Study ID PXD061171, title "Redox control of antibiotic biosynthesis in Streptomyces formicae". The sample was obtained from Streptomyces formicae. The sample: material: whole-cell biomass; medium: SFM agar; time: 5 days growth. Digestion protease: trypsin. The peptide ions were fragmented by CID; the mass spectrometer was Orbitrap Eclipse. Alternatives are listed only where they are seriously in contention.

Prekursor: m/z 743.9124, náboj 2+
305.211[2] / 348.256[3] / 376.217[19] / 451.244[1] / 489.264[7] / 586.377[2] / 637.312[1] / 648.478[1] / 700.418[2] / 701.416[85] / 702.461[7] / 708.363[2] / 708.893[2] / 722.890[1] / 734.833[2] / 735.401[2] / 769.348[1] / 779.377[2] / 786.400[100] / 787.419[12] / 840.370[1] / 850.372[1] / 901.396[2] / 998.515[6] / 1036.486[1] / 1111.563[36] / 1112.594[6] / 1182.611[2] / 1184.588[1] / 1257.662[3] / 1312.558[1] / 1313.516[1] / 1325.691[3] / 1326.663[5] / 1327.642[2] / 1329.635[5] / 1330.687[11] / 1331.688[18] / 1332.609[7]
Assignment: (+304.21)-APLDPAESVQR
Conf.: strong
Could also be: none
Mods: a TMTpro tag on the N-terminus; Formula: C58[13C]7H108N16[15N]2O21; Theoretical neutral mass: 1485.8112 Da; Precursor error: -0.6 ppm; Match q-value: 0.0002; From protein: Xylose isomerase (xylA, A0A291Q1V4); Organism: Streptomyces formicae; Stretches of unproven order: P2-L3, P5-E7, S8-V9, Q10-R11
Peak labels: 305.21 -> cleaved tag, 348.26 -> a1, 489.26 -> y4, 586.38 -> b3, 701.42 -> b4, 735.40 -> precursor-NH3²⁺, 769.35 -> y7-NH3, 786.40 -> y7, 901.40 -> y8, 998.52 -> b7, 1111.56 -> y10, 1184.59 -> b9